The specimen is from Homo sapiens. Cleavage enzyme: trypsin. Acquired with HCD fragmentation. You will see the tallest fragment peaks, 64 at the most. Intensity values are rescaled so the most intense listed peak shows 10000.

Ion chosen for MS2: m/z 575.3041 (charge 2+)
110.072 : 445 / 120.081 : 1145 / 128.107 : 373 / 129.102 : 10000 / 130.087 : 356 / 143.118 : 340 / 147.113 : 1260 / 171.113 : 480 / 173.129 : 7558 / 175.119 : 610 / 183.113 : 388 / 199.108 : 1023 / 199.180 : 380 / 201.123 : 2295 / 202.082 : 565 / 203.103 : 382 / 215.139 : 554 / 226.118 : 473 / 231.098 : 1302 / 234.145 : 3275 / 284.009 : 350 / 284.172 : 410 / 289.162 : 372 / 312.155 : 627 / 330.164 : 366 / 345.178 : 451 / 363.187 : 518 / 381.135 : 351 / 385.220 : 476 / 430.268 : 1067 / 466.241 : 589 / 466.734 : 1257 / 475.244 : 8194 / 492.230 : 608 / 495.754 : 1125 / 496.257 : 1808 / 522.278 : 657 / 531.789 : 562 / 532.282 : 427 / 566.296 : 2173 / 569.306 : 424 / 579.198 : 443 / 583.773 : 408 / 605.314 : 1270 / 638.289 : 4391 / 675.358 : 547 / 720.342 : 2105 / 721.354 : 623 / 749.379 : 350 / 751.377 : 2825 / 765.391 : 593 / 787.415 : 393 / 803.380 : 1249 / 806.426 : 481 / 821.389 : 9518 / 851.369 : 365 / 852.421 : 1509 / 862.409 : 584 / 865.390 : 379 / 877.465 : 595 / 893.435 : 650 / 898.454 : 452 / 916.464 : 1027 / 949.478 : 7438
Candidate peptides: {"SLKTDIEESK": "high"}
PTMs: none
Monoisotopic mass: 1148.5925 Da
Bond coverage: 9 of 9
From protein: Homer protein homolog 2 (HOMER2, Q9NSB8)
Measured neutral mass: 1148.594 Da
Stretches of unproven order: none
Identified fragments: y1 = 147.113, y2 = 234.145, y3 = 363.187, y4 = 492.230, y5 = 605.314, y6 = 720.342, y7 = 821.389, y8 = 949.478, y8++ = 475.244, y9++ = 531.789, b2 = 201.123, b4 = 430.268, b7 = 787.415, b8 = 916.464, y1-H2O = 129.102, y1-NH3 = 130.087, y3-H2O = 345.178, y7-H2O = 803.380, y8-H2O++ = 466.241, y8-NH3++ = 466.734, b2-H2O = 183.113, b8-H2O = 898.454, a2 = 173.129, parent-H2O++ = 566.296, internal TDI-H2O = 312.155, internal TDI = 330.164